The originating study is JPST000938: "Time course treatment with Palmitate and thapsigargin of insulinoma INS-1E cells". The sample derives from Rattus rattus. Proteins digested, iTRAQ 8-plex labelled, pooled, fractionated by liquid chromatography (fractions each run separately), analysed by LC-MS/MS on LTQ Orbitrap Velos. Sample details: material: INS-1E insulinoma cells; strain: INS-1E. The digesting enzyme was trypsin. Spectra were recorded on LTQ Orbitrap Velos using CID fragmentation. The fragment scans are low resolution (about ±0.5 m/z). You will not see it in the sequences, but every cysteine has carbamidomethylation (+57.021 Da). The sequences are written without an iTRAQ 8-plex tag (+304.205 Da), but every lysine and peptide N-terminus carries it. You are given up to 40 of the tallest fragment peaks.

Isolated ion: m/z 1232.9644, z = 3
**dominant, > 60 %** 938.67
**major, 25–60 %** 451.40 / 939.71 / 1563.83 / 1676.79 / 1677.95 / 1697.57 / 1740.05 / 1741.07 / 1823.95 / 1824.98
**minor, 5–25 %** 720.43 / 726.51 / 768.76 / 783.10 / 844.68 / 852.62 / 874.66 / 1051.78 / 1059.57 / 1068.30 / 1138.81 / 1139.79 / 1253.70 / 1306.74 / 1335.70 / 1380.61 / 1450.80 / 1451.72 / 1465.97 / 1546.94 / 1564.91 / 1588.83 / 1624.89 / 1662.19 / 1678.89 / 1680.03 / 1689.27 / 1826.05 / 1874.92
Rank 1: ASPGNLSQFEDILFGNNDM(+15.99)STSIGIM(+15.99)GIK
Assignment confidence: 0.90
Modified residues: oxidation on M19 and oxidation on M26 | Chemical formula: C146[13C]14H258N40[15N]2O53S2 | Theoretical neutral mass: 3695.8636 Da | Precursor error: +2.1 ppm | Explained intensity: 53% | Cleavages seen: 13 of 28 | Protein match: DNA mismatch repair protein (Msh2, F7FQ51) | Observed mass: 3695.871 Da | Order not fixed by the main ion series: A1-L6, S7-Q8, F9-E10, G15-N17, D18-T21, G24-I25, M26-I28
Labelled peaks: {"451.40": "y1", "768.76": "y4", "844.68": "b6", "938.67": "y6", "939.71": "y6 isotope", "1051.78": "y7", "1059.57": "b8", "1138.81": "y8", "1139.79": "y8 isotope", "1335.70": "b10", "1380.61": "b23^2", "1450.80": "b11", "1546.94": "b12-17", "1563.83": "b12", "1564.91": "b12 isotope", "1588.83": "y12", "1676.79": "b13", "1823.95": "b14"}